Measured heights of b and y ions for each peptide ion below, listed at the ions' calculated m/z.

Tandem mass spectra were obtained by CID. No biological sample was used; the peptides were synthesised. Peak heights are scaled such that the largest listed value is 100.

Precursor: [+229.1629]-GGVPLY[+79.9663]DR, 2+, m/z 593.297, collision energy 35
743.312,100 = y5
443.282,88 = b3
1011.475,72 = b7
344.213,22 = b2
653.418,22 = b5
175.119,12 = y1
899.402,12 = y7
896.448,10 = b6
842.381,9 = y6
287.192,7 = b1
533.176,4 = y3
290.146,3 = y2
646.260,3 = y4
540.334,2 = b4

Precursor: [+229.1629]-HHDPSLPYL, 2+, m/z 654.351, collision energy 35
916.484,100 = b6
392.218,48 = y3
619.315,34 = b3
588.804,24 = b8 2+
689.387,16 = y6
458.746,11 = b6 2+
507.272,9 = b7 2+
295.165,5 = y2
505.302,5 = y4
504.288,4 = b2
803.400,3 = b5
804.414,3 = y7
367.229,2 = b1
358.688,1 = b4 2+
941.473,1 = y8

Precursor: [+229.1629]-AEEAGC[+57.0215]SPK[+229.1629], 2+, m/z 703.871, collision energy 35
473.328,100 = y2
848.450,85 = y6
559.292,79 = b3
687.351,67 = b5
777.413,58 = y5
934.414,53 = b7
630.330,51 = b4
977.492,49 = y7
430.250,47 = b2
560.361,46 = y3
847.382,44 = b6
376.276,31 = y1
1106.535,25 = y8
301.207,22 = b1
720.391,12 = y4
489.250,4 = y7 2+
1031.467,4 = b8

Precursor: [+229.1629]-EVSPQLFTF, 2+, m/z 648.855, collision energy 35
1030.577,100 = b7
883.509,72 = b6
267.134,61 = y2
545.313,39 = b3
770.425,39 = b5
414.202,22 = y3
527.286,17 = y4
458.281,11 = b2
752.398,11 = y6

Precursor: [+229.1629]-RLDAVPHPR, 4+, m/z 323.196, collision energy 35
272.172,100 = y2
392.748,73 = b5 2+
441.274,68 = b6 2+
340.205,39 = b7 3+
343.213,17 = b4 2+
253.645,16 = y4 2+
307.695,15 = b3 2+
175.119,9 = y1
386.271,5 = b1
409.231,5 = y3
506.283,5 = y4
509.803,5 = b7 2+
136.589,4 = y2 2+
193.639,2 = b1 2+
303.180,1 = y5 2+
396.212,1 = y7 2+

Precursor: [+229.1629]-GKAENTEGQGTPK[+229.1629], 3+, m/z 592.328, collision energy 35
473.328,100 = y2
574.376,55 = y3
651.828,54 = b11 2+
572.793,37 = b9 2+
631.398,22 = y4
580.809,20 = y9 2+
959.500,10 = b7
376.276,6 = y1
486.324,6 = b3
408.742,5 = y6 2+
615.366,5 = b4
816.478,5 = y6
1016.521,5 = b8
415.287,4 = b2
480.253,4 = b7 2+
601.304,4 = b10 2+
729.409,4 = b5
759.456,4 = y5
508.764,3 = b8 2+
237.168,2 = y2 2+
308.187,2 = b4 2+
380.232,2 = y5 2+
523.788,2 = y8 2+
645.330,2 = y10 2+
830.457,2 = b6
1144.580,2 = b9
243.666,1 = b3 2+
744.896,1 = y12 2+
945.520,1 = y7

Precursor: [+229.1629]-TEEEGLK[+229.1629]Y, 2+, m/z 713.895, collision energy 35
623.358,100 = b7 2+
589.303,23 = b3
838.487,17 = y5
539.339,16 = y2
967.530,16 = y6
460.260,14 = b2
888.451,12 = b6
1096.572,10 = y7
709.445,8 = y4
331.218,7 = b1
775.367,6 = b5
718.346,5 = b4
652.423,4 = y3

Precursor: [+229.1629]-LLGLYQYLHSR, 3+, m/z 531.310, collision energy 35
626.444,100 = b4
675.357,60 = y5
512.294,44 = y4
399.210,41 = y3
513.360,33 = b3
789.507,26 = b5
917.566,22 = b6
803.416,19 = y6
262.151,15 = y2
483.743,15 = y7 2+
665.890,14 = b9 2+
338.182,10 = y5 2+
402.212,8 = y6 2+
709.406,7 = b10 2+
625.338,6 = y10 2+
1080.629,6 = b7
200.109,4 = y3 2+
256.651,4 = y4 2+
1193.713,4 = b8
175.119,3 = y1
456.338,3 = b2
343.254,2 = b1
966.479,2 = y7
540.285,1 = y8 2+
568.796,1 = y9 2+

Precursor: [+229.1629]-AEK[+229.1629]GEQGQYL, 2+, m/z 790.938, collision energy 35
725.391,100 = b9 2+
643.859,99 = b8 2+
551.319,23 = b6 2+
487.290,13 = b5 2+
579.830,12 = b7 2+
973.572,10 = b5
1151.626,8 = y8
430.250,6 = b2
1101.630,4 = b6
1158.652,4 = b7
1280.668,4 = y9
301.207,3 = b1
1286.710,3 = b8
295.165,2 = y2
423.224,2 = y3
608.304,2 = y5
844.529,2 = b4